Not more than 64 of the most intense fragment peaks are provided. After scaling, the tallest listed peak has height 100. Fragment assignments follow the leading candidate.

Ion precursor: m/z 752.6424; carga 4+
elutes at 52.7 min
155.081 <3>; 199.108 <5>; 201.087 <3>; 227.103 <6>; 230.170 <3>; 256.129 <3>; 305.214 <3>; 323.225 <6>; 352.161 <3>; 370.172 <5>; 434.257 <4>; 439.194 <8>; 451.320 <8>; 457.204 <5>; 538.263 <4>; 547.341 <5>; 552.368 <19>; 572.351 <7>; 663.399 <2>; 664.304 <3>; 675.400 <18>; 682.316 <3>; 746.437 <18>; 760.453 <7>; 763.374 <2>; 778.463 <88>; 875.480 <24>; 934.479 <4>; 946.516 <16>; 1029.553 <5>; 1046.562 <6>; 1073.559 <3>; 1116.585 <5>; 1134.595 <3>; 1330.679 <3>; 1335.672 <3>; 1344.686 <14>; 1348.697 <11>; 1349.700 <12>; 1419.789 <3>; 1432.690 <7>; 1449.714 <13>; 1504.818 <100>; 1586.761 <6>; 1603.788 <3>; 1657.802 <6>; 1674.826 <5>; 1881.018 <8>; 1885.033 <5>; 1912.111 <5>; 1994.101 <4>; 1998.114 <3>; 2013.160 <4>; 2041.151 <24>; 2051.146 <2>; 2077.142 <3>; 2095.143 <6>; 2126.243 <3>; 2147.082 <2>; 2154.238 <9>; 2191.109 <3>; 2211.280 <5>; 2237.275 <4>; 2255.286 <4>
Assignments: 451.320 = y1 +K(+304.21), 552.368 = y2 +T, 778.463 = y4 +PE, 434.257 = b1 +(+304.21)-E, 547.341 = b2 +L, 675.400 = b3 +Q, 746.437 = b4 +A, 875.480 = b5 +E, 946.516 = b6 +A, 1134.595 = b8 +TS, 1335.672 = b10 +SN, 1449.714 = b11 +N, 1603.788 = b13 +PG, 1674.826 = b14 +A, 663.399 = y3-H2O, 760.453 = y4-H2O, 1029.553 = b7-H2O, 1116.585 = b8-H2O, 1432.690 = b11-NH3, 1586.761 = b13-NH3, 1657.802 = b14-NH3, 155.081 = internal PG, 199.108 = internal PE-CO, 201.087 = internal AE, 227.103 = internal PE, 256.129 = internal PGT, 370.172 = internal PGTN, 457.204 = internal PGTNS, 305.214 = cleaved tag
Possible sequences:
* (+304.21)-ELQAEATSSNNPGAPGTNSVPETK(+304.21) (prob. 99%)
Modified residues: a TMTpro tag on the N-terminus and a TMTpro tag on K24
Chemical formula: C114[13C]14H209N31[15N]4O47
Precursor mass error: +0.5 ppm
Share of listed intensity explained: 51%
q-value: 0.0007
Observed mass: 3006.540 Da
Order taken from the database: T7-S8, S9-N10, P12-G13, P15-V20, P21-E22

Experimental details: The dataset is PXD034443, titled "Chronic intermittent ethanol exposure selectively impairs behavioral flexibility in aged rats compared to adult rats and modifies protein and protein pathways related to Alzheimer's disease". The sample material stems from Rattus norvegicus. Experimental condition: material: hippocampus; time: aged (70 weeks old at start); tmt mix: ethanol gavage and water gavage rats; fraction: 15. Proteolysis was carried out with trypsin. Analysis was carried out on Q Exactive HF.